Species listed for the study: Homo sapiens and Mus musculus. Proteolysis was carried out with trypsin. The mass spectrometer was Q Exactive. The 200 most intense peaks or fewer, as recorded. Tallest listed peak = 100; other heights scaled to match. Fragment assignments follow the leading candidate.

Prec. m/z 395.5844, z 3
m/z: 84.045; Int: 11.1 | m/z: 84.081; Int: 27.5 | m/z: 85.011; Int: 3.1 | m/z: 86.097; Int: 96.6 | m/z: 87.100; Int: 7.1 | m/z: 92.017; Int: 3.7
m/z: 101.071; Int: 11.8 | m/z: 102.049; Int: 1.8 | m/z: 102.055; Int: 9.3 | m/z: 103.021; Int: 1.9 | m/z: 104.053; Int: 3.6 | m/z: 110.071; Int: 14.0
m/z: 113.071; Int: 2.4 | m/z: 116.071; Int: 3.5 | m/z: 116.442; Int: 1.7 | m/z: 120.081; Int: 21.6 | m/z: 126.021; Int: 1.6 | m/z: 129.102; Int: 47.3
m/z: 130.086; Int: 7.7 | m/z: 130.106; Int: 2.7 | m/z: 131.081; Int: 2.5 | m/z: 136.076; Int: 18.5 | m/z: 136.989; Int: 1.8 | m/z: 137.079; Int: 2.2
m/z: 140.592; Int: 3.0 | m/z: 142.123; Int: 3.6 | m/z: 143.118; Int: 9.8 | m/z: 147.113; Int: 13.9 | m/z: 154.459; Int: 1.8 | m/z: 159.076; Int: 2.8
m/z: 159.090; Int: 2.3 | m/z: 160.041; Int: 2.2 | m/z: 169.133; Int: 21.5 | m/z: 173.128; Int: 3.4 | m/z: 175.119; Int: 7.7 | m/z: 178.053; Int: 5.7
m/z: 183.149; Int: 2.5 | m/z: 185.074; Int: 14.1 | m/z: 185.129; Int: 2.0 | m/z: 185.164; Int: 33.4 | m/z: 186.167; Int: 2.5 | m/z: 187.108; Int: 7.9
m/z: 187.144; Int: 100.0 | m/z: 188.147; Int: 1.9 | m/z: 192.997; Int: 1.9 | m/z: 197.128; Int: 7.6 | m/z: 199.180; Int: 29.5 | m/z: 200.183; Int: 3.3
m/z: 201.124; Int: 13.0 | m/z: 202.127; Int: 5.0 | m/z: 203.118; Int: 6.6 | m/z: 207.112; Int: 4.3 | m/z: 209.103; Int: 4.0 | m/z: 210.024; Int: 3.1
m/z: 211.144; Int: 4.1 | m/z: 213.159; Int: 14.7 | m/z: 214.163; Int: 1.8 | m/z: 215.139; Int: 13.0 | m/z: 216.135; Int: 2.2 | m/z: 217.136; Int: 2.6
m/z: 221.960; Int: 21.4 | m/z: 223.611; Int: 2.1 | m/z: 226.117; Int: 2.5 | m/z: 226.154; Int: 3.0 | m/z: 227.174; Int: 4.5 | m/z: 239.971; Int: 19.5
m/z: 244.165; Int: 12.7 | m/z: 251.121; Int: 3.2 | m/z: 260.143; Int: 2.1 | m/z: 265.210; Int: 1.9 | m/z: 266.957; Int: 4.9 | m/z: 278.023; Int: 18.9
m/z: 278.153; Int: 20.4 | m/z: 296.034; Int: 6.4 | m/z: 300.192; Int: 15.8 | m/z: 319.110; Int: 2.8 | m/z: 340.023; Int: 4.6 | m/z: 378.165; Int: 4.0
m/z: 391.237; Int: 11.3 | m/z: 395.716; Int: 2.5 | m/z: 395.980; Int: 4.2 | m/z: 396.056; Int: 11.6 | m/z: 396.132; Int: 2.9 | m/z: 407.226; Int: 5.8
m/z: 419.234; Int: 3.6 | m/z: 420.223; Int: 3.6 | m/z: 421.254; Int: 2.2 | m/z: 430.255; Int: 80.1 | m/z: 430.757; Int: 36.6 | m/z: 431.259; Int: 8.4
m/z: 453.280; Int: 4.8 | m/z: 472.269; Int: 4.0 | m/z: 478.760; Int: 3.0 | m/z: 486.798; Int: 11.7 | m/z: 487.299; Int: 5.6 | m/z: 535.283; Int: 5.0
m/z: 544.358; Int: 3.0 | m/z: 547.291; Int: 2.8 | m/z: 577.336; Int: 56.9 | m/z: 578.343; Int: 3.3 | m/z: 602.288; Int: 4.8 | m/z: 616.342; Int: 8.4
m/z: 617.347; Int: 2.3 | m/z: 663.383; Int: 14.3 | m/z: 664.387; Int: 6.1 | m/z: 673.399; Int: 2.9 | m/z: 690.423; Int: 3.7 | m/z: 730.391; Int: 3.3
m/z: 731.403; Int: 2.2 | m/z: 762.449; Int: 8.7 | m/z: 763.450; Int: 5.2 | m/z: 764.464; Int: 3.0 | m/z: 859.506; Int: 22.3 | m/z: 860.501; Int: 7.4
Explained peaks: Imm-Q-NH3 (84.045); Imm-K-NH3 (84.081); Imm-L/I (86.097); Imm-L/I M+1 (87.100); Imm-Q (101.071); y1-H2O (129.102); y1-NH3 (130.086); y1-H2O M+1 (130.106); Imm-Y (136.076); Imm-Y M+1 (137.079); y1 (147.113); a2 (185.164); a2 M+1 (186.167); b2 (213.159); b2 M+1 (214.163); y2-H2O (226.154); y2 (244.165); y3 (407.226); int KQY (420.223); y7++ (430.255); y7++ M+1 (430.757); y7++ M+2 (431.259); int PVKQ (453.280); y8++ (486.798); y8++ M+1 (487.299); y4 (535.283); int PVKQY (616.342); int PVKQY M+1 (617.347); y5 (663.383); y5 M+1 (664.387); y6 (762.449); y6 M+1 (763.450); y7 (859.506)
Sequence: VLIPVKQYPK - firm, 99%
Formula: C58H97N13O13 | Precursor mass error: -1.3 ppm | Matched intensity: 46% | Backbone bonds with an ion: 8 of 9 | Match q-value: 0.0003 | Order not shown by the fragments: V1-L2